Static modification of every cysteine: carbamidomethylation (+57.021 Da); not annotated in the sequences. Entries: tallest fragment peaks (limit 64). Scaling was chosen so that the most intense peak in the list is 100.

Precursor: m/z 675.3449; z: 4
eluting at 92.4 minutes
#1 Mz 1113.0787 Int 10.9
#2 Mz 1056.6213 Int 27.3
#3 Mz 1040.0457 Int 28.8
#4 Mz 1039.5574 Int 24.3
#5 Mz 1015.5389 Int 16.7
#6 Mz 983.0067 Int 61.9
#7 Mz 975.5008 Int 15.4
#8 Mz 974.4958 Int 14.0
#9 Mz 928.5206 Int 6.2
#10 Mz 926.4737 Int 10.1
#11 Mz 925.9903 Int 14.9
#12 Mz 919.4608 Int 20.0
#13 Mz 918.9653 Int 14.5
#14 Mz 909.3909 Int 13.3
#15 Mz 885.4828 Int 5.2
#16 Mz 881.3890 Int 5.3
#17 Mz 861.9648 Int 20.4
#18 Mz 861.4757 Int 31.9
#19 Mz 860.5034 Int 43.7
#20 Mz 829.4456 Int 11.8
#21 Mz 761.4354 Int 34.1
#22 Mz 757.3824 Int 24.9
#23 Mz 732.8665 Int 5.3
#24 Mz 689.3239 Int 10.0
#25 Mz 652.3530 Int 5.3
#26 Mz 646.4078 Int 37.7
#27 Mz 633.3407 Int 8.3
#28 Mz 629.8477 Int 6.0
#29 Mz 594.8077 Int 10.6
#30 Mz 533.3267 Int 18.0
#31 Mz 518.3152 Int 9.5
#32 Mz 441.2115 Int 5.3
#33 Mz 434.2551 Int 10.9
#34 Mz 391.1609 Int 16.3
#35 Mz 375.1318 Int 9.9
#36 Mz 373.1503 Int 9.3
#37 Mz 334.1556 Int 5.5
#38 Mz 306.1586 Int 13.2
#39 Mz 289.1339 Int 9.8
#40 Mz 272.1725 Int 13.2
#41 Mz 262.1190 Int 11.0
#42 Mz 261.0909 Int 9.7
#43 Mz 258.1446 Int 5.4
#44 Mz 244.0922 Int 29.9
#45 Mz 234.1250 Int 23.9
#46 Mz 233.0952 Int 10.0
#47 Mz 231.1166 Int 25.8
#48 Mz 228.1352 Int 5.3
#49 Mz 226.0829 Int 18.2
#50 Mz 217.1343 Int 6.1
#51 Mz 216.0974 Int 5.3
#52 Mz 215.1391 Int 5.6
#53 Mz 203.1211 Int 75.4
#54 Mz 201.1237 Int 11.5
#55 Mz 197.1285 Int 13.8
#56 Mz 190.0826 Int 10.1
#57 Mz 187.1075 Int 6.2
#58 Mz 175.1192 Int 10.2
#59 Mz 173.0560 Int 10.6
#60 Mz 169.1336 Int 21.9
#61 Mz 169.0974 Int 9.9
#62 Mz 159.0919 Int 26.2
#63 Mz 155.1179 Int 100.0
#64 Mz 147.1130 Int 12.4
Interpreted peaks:
147.1130	y1
203.1211	a2
231.1166	b2
373.1503	ENF-H2O internal
375.1318	MEN internal
391.1609	ENF internal
434.2551	y3
533.3267	y4
646.4078	y5
761.4354	y6
860.5034	y7
925.9903	y15++
974.4958	y16-NH3++
983.0067	y16++
1039.5574	y17++
1056.6213	y9
1113.0787	y18++
Possible peptides:
  VMENFINESMRYQPVVDIVMRK, confident
Mods: none; Formula: C118H192N32O34S3; Calculated mass: 2697.3441 Da; Taxon: Equus caballus; Order not shown by the fragments: V1-M2, E3-N4, E8-Q13, P14-V15, M20-R21

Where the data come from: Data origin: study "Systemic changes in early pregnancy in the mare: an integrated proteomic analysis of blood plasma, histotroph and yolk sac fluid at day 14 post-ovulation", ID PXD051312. Taxon: Equus caballus. The protein sample was treated with trypsin for digestion. Fragmented using HCD.